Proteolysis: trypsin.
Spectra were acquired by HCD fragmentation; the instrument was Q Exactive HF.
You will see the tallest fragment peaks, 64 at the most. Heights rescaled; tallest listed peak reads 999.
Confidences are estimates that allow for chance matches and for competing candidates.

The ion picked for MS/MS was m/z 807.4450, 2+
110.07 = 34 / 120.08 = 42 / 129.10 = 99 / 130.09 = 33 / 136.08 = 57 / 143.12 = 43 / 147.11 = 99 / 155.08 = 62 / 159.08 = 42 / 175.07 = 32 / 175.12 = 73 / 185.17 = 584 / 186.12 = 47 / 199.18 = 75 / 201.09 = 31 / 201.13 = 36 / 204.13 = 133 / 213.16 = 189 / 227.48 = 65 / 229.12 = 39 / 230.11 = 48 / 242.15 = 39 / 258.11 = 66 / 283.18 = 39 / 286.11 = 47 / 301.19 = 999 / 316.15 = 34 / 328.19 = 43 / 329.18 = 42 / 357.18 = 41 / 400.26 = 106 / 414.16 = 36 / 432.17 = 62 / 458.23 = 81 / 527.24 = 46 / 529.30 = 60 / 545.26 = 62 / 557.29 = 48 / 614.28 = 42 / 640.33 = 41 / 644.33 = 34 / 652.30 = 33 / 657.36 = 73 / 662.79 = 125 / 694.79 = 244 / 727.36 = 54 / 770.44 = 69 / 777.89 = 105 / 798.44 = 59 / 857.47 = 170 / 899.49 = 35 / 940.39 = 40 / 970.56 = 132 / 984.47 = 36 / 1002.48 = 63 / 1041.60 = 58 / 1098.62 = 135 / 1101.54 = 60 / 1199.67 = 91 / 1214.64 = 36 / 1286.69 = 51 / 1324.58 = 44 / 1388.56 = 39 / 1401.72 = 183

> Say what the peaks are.
129.10 y1-H2O; 130.09 y1-NH3; 147.11 y1; 155.08 internal PG; 159.08 internal TG; 185.17 a2; 186.12 y2-H2O; 204.13 y2; 213.16 b2; 229.12 internal LN[+0.9840]; 230.11 internal TGA; 242.15 internal LQ; 258.11 internal QE; 283.18 y3-H2O; 301.19 y3; 316.15 internal LN[+0.9840]S; 328.19 b3; 329.18 internal SLQ; 357.18 internal QEV; 400.26 y4; 458.23 internal SLQE; 529.30 y5; 640.33 y6-NH3; 644.33 b7; 657.36 y6; 770.44 y7; 798.44 parent-H2O²⁺; 857.47 y8; 970.56 y9; 1041.60 y10; 1098.62 y11; 1199.67 y12; 1401.72 y14

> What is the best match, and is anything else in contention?
VLN[+0.9840]STGALSLQEVPGK, probability 0.99

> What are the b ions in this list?
b2, b3 and b7.

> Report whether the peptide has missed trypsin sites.
None.